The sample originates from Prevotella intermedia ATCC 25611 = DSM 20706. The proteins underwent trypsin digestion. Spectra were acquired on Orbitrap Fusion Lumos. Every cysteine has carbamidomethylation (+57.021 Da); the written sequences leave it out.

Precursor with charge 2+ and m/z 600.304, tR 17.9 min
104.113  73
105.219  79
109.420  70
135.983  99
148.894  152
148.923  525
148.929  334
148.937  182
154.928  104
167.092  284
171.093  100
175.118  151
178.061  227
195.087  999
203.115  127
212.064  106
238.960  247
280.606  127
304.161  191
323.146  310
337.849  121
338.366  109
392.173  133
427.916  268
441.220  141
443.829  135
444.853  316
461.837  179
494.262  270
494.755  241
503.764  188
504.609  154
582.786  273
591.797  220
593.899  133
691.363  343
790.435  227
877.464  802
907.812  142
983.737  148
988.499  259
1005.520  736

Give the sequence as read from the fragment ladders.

Precursor m/z = 600.304, charge = 2+, neutral mass = 1198.593 Da.

Starting from water plus a proton (19.018), the y series reads from the C-terminus:
y1 175.118: +156.100 = R
y2 304.161: +129.043 = E
y3 441.220: +137.059 = H
y5 691.363: +250.143 = possibly H + L/I
y6 790.435: +99.072 = V
y7 877.464: +87.029 = S
y8 1005.520: +128.056 = Q
Taking the last y ion from MH+ leaves 194.08 = possibly G + H

The b series is read from the N-terminus and starts from a proton (1.007):
b2 195.087: +194.080 = possibly G + H
b3 323.146: +128.059 = Q

From these steps alone: (194.080 Da)QSV(250.143 Da)HER.

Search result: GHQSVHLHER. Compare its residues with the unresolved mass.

Gap 194.080 -> GH (194.080)
Gap 250.143 -> HL (250.143)
The whole peptide comes to 1198.596 Da, against 1198.593 measured.

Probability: 99%
Ions assigned: 175.118: y(1) | 304.161: y(2) | 441.220: y(3) | 691.363: y(5) | 790.435: y(6) | 877.464: y(7) | 1005.520: y(8) | 195.087: b(2) | 323.146: b(3) | 988.499: y(8)-NH3 | 494.262: y(8)-H2O^2 | 494.755: y(8)-NH3^2 | 167.092: a(2) | 591.797: p-NH3^2